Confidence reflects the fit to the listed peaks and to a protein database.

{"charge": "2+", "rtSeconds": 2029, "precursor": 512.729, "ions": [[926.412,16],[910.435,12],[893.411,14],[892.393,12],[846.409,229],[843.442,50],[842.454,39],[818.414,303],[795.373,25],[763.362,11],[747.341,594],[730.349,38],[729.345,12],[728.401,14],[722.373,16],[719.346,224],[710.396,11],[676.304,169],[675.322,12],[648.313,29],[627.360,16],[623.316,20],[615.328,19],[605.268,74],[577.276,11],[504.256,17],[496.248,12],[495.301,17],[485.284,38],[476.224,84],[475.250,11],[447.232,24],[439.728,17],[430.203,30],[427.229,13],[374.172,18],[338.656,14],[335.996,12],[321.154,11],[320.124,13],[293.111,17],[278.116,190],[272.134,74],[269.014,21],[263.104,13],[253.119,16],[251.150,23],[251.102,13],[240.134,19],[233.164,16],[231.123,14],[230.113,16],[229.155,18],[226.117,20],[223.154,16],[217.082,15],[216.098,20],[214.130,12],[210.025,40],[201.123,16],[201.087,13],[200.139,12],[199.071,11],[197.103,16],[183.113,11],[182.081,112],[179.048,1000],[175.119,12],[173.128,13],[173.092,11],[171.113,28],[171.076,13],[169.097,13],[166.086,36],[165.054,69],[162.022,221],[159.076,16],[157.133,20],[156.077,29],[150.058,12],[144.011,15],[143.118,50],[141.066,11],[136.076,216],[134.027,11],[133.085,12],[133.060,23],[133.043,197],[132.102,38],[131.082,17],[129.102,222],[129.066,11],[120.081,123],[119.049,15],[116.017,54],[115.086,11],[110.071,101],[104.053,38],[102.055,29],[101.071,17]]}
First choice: GRFDEAAVC[Carbamidomethyl]
Reliability: confident, 99%
Other candidates: none
Modified residues: carbamidomethylation on C9
Molecular formula: C42H65N13O15S
Monoisotopic mass: 1023.4444 Da
Matched intensity: 59%
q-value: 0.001
Protein: G-protein-signaling modulator 1 (GPSM1, Q86YR5)
Organism: Homo sapiens
Termini: one end was not made by the enzyme
Peak annotations: 102.06 = imm E, 120.08 = imm F, 133.04 = imm C(cam), 143.12 = int(AV-CO), 171.11 = int(AV), 173.09 = int(EA-CO), 179.05 = y1, 197.10 = b2-NH3, 201.09 = int(EA), 214.13 = b2, 263.10 = int(FD), 278.12 = y2, 338.66 = b6²⁺, 374.17 = b7²⁺, 476.22 = b4, 577.28 = a5, 605.27 = b5, 648.31 = a6, 676.30 = b6, 719.35 = a7, 747.34 = b7, 818.41 = a8, 846.41 = b8

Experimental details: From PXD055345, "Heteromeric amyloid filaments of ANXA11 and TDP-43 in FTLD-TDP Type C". Sample from Homo sapiens. Sample details: material: prefrontal cortex, sarkosyl-insoluble filament extract; clinical group: FTLD-TDP type C; extract: sarkosyl-insoluble, chymotrypsin digest; fraction: 1. Digestion of the proteins employed chymotrypsin. Instrument = Q Exactive Plus; fragmentation = HCD.